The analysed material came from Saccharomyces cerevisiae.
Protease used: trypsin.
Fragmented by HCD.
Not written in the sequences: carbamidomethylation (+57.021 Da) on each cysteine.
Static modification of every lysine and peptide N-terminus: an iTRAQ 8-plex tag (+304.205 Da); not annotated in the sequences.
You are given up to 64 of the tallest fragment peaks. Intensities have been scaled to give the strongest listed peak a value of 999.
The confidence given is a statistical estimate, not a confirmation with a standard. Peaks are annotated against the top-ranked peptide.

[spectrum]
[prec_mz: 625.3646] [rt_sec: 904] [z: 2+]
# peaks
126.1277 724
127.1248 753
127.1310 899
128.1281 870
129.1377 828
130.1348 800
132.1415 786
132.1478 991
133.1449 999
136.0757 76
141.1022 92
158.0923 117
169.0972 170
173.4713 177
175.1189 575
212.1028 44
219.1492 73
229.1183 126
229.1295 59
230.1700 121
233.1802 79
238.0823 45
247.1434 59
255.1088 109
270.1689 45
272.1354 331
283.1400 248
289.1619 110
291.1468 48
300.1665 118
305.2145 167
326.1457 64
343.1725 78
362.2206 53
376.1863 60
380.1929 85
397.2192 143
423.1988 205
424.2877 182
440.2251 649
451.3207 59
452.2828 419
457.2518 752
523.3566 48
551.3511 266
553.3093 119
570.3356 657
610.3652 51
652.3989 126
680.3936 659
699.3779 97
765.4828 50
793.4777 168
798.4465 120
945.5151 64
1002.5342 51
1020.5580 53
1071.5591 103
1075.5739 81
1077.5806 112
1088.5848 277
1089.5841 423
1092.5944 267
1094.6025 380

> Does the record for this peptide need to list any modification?
Negative.

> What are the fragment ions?
y_4 at 457.25, b_3 at 680.39, y_5 at 570.34, y_4-NH3 at 440.23, y_1 at 175.12, b_1 at 452.28, y_2-NH3 at 272.14, b_2 at 551.35, PAN internal at 283.14, a_1 at 424.29, b_4 at 793.48, tag ion at 305.21, a_3 at 652.40, y_7 at 798.45, y_5-NH3 at 553.31, y_1-NH3 at 158.09, y_2 at 289.16, y_6 at 699.38, y_3-NH3 at 343.17, y_4(2+) at 229.13, a_4 at 765.48, a_2 at 523.36

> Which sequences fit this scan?
FVEIPANR
P(correct): 99%

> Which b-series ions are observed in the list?
b1, b2, b3 and b4.

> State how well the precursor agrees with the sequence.
Error +1.1 ppm vs. calculated m/z 625.3639.